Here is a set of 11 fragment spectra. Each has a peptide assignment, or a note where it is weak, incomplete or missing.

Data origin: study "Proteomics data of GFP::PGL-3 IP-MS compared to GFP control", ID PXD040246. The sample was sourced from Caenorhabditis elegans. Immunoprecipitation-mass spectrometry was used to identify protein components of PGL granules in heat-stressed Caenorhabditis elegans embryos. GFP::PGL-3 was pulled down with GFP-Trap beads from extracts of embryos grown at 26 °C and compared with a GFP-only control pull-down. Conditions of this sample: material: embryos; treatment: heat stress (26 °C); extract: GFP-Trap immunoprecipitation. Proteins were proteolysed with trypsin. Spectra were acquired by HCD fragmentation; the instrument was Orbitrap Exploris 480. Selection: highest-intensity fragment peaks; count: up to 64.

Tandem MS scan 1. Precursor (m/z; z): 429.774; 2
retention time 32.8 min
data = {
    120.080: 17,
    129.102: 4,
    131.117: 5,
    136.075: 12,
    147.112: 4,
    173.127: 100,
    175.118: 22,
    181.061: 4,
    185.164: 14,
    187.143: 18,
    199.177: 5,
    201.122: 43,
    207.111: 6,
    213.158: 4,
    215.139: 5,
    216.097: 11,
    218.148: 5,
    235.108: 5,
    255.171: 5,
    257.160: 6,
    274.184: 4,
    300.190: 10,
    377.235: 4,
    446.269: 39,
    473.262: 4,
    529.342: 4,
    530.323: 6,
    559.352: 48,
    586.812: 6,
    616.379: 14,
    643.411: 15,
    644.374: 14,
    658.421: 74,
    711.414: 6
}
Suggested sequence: SIVLTAVR
Certainty: likely, 80%
Also possible: n/a
Fragment matches:
  173.127 a2
  175.118 y1
  185.164 internal-IV-CO
  187.143 internal-LT-CO
  201.122 b2
  213.158 internal-IV
  215.139 internal-LT
  257.160 y2-NH3
  274.184 y2
  300.190 b3
  446.269 y4
  559.352 y5
  658.421 y6

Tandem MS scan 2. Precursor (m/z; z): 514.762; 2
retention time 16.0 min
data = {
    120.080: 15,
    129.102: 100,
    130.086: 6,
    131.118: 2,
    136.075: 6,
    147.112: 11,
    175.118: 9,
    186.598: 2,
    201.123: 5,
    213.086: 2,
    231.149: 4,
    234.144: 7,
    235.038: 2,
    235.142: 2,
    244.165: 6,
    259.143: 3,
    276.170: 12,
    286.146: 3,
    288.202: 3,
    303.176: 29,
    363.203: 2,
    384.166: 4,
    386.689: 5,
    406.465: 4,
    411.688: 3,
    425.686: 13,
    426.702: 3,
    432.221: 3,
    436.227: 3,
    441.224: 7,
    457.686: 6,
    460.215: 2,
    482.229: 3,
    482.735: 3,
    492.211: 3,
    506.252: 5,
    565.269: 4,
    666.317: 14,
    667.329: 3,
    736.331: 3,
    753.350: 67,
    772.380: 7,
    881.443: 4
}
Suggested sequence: FKSTFDQR
Certainty: probable, 95%
Also possible: n/a
Elemental formula: C46H69N13O14
Calculated mass: 1027.5087 Da
Protein's organism: Caenorhabditis elegans
Fragment matches:
  120.080 imm. F
  175.118 y1
  259.143 b2-NH3
  276.170 b2
  286.146 y2-NH3
  303.176 y2
  363.203 b3
  432.221 y7-H2O++
  441.224 y7++
  492.211 internal-TFDQ
  565.269 y4
  666.317 y5
  736.331 y6-NH3
  753.350 y6
  881.443 y7

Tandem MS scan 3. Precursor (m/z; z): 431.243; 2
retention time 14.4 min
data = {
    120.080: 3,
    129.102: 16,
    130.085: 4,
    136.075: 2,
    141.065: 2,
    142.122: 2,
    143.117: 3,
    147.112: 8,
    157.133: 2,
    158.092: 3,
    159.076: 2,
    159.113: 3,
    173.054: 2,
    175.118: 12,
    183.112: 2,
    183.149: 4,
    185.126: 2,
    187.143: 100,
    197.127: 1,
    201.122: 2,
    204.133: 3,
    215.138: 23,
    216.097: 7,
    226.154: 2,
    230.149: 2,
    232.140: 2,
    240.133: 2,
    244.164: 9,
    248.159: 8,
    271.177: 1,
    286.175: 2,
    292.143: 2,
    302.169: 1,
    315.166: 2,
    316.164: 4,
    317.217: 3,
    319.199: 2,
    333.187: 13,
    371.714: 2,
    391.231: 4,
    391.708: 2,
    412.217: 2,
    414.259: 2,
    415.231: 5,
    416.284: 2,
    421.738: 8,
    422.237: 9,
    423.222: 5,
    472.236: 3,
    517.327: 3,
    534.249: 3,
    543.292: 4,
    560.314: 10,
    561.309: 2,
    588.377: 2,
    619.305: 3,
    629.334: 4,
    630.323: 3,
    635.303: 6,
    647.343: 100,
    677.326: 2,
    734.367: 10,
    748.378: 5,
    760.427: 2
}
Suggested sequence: TLSQVTGR
Certainty: probable, 90%
Also possible: n/a
Elemental formula: C35H64N12O13
Calculated mass: 860.4716 Da
Protein's organism: Caenorhabditis elegans
Fragment matches:
  141.065 internal-TG-H2O
  158.092 y1-NH3
  159.076 internal-TG
  175.118 y1
  183.112 internal-LS-H2O
  187.143 a2
  197.127 b2-H2O
  201.122 internal-LS
  215.138 b2
  216.097 internal-SQ
  232.140 y2
  302.169 b3
  315.166 internal-SQV
  316.164 y3-NH3
  333.187 y3
  371.714 y7-H2O++
  412.217 b4-H2O
  415.231 y4-NH3
  422.237 parent-H2O++
  560.314 y5
  629.334 y6-H2O
  630.323 y6-NH3
  647.343 y6
  760.427 y7

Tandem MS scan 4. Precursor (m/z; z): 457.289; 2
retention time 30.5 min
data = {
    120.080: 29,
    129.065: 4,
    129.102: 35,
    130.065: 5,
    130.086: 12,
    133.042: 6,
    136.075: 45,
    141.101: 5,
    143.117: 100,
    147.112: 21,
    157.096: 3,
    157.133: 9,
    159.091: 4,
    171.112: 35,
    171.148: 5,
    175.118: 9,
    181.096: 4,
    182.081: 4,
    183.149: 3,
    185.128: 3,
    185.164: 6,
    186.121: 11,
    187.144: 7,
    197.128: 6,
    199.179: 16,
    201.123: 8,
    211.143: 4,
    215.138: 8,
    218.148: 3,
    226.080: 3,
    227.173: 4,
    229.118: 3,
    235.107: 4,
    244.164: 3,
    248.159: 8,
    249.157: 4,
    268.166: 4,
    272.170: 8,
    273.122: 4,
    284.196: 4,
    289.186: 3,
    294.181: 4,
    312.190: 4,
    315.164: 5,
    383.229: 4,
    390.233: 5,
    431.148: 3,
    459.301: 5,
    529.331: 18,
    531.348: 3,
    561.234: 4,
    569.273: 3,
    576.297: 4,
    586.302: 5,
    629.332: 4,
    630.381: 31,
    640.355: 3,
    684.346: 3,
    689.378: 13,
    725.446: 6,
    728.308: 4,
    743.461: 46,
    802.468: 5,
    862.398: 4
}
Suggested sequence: AVLTAPLTK
Certainty: likely, 80%
Also possible: n/a
Fragment matches:
  129.102 y1-H2O
  130.086 y1-NH3
  143.117 a2
  147.112 y1
  171.112 b2
  183.149 internal-PL-CO
  187.144 internal-LT-CO
  197.128 internal-LT-H2O
  211.143 internal-PL
  215.138 internal-LT
  248.159 y2
  284.196 b3
  294.181 internal-PLT-H2O
  312.190 internal-PLT
  383.229 internal-LTAP
  529.331 y5
  630.381 y6
  725.446 y7-H2O
  743.461 y7

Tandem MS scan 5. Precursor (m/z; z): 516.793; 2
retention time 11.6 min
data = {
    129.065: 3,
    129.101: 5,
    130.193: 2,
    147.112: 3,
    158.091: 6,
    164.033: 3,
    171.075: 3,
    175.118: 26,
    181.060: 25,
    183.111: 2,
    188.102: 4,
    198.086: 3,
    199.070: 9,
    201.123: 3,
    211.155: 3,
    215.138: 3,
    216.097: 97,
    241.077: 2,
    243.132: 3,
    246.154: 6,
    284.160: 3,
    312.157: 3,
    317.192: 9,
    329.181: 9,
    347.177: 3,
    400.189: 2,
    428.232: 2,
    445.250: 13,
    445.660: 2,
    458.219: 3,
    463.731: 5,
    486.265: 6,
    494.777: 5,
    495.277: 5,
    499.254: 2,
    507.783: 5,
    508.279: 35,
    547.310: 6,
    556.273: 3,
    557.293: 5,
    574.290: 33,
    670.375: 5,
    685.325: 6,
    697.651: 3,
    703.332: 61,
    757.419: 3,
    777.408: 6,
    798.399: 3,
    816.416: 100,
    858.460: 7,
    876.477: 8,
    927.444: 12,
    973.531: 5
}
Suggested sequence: RVTEAISTR
Certainty: probable, 90%
Also possible: n/a
Elemental formula: C42H77N15O15
Calculated mass: 1031.5724 Da
Protein's organism: Caenorhabditis elegans
Fragment matches:
  158.091 y1-NH3
  175.118 y1
  486.265 b4
  507.783 parent-H2O++
  508.279 parent-NH3++
  547.310 y5
  670.375 b6
  757.419 b7
  777.408 y7
  858.460 b8
  876.477 y8

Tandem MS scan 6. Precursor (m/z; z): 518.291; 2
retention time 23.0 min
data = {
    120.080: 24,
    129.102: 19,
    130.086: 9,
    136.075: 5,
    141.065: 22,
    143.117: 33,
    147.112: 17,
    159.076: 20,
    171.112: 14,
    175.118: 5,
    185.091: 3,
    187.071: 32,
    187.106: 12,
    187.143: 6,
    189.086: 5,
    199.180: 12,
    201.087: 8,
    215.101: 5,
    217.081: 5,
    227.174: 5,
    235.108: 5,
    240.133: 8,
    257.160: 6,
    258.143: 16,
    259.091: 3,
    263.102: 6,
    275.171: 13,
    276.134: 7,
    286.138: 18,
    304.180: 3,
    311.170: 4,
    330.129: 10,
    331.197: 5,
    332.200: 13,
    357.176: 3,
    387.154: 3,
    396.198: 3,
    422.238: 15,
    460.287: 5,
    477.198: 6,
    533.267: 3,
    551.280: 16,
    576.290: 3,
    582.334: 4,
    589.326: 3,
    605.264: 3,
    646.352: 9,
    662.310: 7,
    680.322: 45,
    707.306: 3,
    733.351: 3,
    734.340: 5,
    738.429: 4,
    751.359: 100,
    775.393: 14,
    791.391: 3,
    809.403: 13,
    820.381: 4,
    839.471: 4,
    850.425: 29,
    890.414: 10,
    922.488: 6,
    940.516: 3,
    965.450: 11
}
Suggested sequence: none found

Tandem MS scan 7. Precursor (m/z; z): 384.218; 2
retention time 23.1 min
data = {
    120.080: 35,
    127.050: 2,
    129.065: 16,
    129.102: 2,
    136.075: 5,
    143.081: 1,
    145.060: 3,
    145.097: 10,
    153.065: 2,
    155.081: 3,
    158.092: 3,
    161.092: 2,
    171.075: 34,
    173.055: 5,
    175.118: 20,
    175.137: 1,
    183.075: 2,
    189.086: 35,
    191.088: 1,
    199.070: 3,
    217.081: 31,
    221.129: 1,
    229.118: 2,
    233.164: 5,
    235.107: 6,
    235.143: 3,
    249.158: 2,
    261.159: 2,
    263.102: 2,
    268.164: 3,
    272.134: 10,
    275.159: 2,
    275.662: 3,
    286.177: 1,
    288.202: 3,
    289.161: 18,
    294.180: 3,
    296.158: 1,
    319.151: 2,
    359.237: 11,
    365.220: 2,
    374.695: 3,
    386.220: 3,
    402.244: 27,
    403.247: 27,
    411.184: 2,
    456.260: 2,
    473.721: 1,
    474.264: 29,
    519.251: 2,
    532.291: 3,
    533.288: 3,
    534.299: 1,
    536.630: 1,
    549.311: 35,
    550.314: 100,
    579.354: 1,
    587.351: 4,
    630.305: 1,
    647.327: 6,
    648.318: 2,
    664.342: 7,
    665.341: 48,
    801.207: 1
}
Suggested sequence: unidentified

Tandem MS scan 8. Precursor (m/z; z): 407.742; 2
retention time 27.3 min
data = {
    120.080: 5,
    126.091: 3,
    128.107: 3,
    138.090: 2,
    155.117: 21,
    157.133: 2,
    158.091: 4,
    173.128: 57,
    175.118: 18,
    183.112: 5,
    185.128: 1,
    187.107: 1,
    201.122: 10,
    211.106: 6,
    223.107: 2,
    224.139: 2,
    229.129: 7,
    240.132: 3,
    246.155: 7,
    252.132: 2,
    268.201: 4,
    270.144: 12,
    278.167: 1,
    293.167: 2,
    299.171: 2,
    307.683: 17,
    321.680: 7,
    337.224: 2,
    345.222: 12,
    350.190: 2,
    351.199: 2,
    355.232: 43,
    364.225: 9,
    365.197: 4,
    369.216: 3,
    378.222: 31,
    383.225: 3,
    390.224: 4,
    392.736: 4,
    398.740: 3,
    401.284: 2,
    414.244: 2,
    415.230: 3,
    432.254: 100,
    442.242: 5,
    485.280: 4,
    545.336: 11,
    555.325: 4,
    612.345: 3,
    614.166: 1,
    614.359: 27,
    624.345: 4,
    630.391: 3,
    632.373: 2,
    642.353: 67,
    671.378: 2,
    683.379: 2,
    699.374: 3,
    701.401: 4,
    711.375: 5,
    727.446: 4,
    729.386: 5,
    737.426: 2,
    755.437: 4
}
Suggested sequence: none found

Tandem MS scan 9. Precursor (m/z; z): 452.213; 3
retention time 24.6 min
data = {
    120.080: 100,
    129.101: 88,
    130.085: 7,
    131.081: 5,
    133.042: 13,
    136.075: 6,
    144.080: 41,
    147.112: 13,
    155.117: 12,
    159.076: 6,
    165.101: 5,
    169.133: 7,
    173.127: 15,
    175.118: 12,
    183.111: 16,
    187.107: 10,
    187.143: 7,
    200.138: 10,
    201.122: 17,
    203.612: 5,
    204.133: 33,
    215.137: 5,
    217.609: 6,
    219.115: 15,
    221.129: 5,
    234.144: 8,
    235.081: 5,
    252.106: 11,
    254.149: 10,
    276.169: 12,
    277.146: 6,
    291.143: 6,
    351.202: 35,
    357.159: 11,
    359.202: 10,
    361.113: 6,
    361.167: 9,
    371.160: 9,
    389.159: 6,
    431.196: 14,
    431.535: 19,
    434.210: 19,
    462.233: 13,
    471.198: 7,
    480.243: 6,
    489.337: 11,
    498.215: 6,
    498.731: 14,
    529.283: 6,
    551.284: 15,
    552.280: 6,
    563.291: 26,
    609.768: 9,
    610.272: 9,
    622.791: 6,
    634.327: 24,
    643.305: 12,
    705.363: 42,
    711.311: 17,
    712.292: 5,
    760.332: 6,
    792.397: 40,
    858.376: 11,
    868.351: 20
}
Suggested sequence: none found

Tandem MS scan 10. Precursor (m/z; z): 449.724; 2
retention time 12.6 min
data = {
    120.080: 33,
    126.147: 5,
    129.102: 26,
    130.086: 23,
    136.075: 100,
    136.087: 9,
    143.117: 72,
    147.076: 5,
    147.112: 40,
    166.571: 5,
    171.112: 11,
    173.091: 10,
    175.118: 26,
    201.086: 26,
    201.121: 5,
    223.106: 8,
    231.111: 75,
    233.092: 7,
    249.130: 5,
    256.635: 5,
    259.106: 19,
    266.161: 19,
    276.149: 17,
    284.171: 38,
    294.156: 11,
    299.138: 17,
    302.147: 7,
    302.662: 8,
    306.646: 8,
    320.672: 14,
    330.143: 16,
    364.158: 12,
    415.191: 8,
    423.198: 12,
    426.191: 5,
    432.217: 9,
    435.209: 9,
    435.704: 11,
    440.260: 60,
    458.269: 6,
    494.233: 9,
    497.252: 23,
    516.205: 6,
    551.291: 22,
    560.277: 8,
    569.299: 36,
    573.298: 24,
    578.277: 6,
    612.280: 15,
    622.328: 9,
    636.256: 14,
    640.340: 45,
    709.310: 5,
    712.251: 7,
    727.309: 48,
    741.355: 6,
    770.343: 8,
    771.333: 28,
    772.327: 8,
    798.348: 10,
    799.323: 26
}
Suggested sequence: unknown

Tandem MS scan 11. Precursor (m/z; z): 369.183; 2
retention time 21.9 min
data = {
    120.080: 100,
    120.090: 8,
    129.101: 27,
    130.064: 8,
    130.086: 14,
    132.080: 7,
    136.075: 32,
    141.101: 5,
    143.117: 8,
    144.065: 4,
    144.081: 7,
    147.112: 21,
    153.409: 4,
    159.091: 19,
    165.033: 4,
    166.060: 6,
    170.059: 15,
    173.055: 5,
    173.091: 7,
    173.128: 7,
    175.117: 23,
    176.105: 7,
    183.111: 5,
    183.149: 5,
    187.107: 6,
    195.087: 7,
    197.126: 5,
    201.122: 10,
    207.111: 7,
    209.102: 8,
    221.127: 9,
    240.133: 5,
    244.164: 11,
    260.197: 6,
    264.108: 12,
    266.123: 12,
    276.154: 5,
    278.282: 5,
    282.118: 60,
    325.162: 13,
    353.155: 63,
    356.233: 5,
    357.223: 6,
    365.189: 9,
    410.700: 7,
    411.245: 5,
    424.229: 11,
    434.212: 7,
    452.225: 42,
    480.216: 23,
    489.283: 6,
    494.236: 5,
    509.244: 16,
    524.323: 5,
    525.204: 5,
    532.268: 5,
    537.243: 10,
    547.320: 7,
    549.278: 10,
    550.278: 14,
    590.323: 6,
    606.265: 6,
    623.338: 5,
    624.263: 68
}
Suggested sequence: unidentified